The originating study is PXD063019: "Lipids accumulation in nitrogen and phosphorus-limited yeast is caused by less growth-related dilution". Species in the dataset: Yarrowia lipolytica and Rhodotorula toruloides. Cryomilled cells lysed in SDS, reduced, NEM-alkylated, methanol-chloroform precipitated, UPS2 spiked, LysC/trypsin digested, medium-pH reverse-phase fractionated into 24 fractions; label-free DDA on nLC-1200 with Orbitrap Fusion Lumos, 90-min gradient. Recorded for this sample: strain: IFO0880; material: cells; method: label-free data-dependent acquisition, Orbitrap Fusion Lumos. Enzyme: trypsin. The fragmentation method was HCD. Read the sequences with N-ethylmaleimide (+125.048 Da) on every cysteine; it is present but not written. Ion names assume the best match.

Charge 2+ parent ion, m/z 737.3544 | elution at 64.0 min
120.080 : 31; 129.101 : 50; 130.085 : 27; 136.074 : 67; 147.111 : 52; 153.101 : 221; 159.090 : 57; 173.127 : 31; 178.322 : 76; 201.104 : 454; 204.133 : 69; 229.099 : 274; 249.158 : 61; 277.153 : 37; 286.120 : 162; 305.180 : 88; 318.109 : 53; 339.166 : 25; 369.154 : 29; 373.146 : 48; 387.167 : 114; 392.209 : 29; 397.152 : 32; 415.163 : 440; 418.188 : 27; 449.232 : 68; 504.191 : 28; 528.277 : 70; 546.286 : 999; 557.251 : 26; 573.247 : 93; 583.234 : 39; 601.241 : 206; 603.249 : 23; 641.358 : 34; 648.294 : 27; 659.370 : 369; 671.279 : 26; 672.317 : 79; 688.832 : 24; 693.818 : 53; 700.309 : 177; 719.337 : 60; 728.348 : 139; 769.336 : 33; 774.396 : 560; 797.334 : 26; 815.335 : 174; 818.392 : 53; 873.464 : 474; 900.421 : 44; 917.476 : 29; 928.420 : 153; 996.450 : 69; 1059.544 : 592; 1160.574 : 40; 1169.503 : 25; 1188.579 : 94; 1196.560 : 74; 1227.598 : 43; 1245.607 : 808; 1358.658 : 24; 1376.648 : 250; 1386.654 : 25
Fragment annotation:
| m/z | ion |
|---|---|
| 147.111 | y1 +K |
| 204.133 | y2 +G |
| 305.180 | y3 +T |
| 392.209 | y4 +S |
| 449.232 | y5 +G |
| 546.286 | y6 +P |
| 659.370 | y7 +L |
| 774.396 | y8 +D |
| 873.464 | y9 +V |
| 1059.544 | y10 +W |
| 1188.579 | y11 +E |
| 1245.607 | y12 +G |
| 1376.648 | y13 +M |
| 688.832 | y13(2+) |
| 229.099 | b2 +PM |
| 286.120 | b3 +G |
| 415.163 | b4 +E |
| 601.241 | b5 +W |
| 700.309 | b6 +V |
| 815.335 | b7 +D |
| 928.420 | b8 +L |
| 129.101 | y1-H2O |
| 130.085 | y1-NH3 |
| 528.277 | y6-H2O |
| 641.358 | y7-H2O |
| 1227.598 | y12-H2O |
| 397.152 | b4-H2O |
| 583.234 | b5-H2O |
| 201.104 | a2 |
| 387.167 | a4 |
| 573.247 | a5 |
| 672.317 | a6 |
| 900.421 | a8 |
| 728.348 | p-H2O(2+) |
| 318.109 | int(MGE) |
| 373.146 | int(GEW) |
| 504.191 | int(MGEW) |
| 159.090 | imm. W |
Top candidate: PMGEWVDLPGSTGK (confident, 99%)
Molecular formula: C65H100N16O21S | Calculated monoisotopic mass: 1472.6970 Da | Mass error: -1.8 ppm | Backbone bonds with an ion: 13 of 13 | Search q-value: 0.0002 | Precursor neutral mass: 1472.694 Da | Residues whose order the peaks leave open: none